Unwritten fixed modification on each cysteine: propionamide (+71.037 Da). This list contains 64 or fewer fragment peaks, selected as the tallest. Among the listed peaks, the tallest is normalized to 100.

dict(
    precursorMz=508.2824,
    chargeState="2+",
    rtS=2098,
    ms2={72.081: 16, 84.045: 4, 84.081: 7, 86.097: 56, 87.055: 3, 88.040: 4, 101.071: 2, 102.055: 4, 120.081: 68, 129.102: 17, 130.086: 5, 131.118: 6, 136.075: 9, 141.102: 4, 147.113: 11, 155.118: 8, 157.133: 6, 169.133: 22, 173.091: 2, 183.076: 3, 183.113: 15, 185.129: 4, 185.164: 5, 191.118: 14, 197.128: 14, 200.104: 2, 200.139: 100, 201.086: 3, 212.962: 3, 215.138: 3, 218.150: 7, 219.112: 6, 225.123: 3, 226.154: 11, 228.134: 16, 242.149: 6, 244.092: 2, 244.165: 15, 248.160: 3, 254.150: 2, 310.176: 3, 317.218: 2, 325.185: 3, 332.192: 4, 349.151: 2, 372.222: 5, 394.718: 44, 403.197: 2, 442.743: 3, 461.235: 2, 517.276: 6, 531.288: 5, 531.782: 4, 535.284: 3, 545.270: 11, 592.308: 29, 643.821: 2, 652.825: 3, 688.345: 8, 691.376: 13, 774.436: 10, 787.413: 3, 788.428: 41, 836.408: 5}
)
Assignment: NLPVGYGAPK (confident, 99%)
Modified residues: none
Chemical formula: C47H74N12O13
Precursor error: +0.4 ppm
Bonds covered: 7 of 9
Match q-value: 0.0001
Precursor neutral mass: 1014.550 Da
Residues the ladder does not order: N1-L2, G7-A8
Fragment assignments: V immonium 72.081, K-NH3 immonium 84.081, L/I immonium 86.097, a1 87.055, y1-H2O 129.102, y1-NH3 130.086, Y immonium 136.075, y1 147.113, internal PV-CO 169.133, internal PV 197.128, a2 200.139, y2-H2O 226.154, b2 228.134, y2 244.165, internal PVG 254.150, b3 325.185, internal GYGA 349.151, y4 372.222, y8^2 394.718, y9-NH3^2 442.743, y5 535.284, internal PVGYGA 545.270, y6 592.308, y7 691.376, y8 788.428

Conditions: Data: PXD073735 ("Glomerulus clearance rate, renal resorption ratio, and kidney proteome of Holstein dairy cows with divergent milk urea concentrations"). In terms of species, the sample is from Bos taurus. Recorded for this sample: strain: German Holstein; material: kidney cortex and medulla; medium: total mixed ration, 15% crude protein. The proteins had been digested by trypsin. Instrument | Q Exactive HF.